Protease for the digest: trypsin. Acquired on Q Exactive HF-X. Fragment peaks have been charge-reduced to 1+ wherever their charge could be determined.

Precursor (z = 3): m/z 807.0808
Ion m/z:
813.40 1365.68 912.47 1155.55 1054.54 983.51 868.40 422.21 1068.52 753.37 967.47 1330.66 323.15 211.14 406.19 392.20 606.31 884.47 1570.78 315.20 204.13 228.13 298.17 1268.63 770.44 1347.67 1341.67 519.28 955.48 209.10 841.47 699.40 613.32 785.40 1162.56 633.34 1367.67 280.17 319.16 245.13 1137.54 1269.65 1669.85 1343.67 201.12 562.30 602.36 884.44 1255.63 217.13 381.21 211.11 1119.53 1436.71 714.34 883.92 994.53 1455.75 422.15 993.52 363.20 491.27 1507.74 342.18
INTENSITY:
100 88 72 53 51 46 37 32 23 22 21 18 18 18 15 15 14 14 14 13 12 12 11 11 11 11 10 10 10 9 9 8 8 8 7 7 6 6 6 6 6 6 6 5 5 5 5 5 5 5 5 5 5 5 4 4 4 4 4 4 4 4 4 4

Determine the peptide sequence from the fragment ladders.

The precursor ion (m/z 807.0808, charge 3+) has a neutral mass of 2418.221 Da.

We read the y series from the C-terminus, starting from water plus a proton (19.018):
y2 204.13: +185.11 = a gap (could be G + K, in either order)
y3 319.16: +115.03 = D
y4 406.19: +87.03 = S
y5 519.28: +113.09 = L/I
y6 606.31: +87.03 = S
y7 753.37: +147.06 = F
y8 868.40: +115.03 = D
y9 967.47: +99.07 = V
y10 1068.52: +101.05 = T
y11 1155.55: +87.03 = S
y12 1268.63: +113.08 = L/I
y13 1365.68: +97.05 = P
y14 1436.71: +71.03 = A
y15 1507.74: +71.03 = A
From the last y ion up to MH+: 911.49 = a stretch of undetermined residues

The b ladder begins at 1.007 (a proton) and is read from the N-terminus:
b2 209.10: +208.09 = a gap (could be A + H, in either order)
b3 323.15: +114.05 = N
b4 422.21: +99.06 = V
b? 813.40: +391.19 = a stretch of undetermined residues
b? 912.47: +99.07 = V
b? 983.51: +71.04 = A
b? 1054.54: +71.03 = A

So far the sequence reads [208.09]NV[391.19]VAAPLSTVDFSLSD[185.11], with masses in place of the unread parts. Any L could be I.

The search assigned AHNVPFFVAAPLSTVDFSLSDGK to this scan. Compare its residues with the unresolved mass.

- AH: calculated 208.096, observed 208.09
- PFF: calculated 391.190, observed 391.19
- GK: calculated 185.116, observed 185.11
Total: 2418.222 Da calculated, 2418.221 Da from the precursor.

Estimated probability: 0.99
Peak assignments: 201.12: int. LS, 204.13: y2, 209.10: b2, 211.14: int. PL, 217.13: int. PF-28, 245.13: int. PF, 280.17: int. PLS-18, 298.17: int. PLS, 319.16: y3, 323.15: b3, 406.19: y4, 422.21: b4, 491.27: int. VPFF, 519.28: y5, 562.30: int. PFFVA, 606.31: y6, 613.32: int. PLSTVD, 633.34: int. PFFVAA, 753.37: y7, 813.40: b7, 868.40: y8, 912.47: b8, 967.47: y9, 983.51: b9, 1054.54: b10, 1068.52: y10, 1137.54: y11-18, 1155.55: y11, 1268.63: y12, 1347.67: y13-18, 1365.68: y13, 1436.71: y14, 1507.74: y15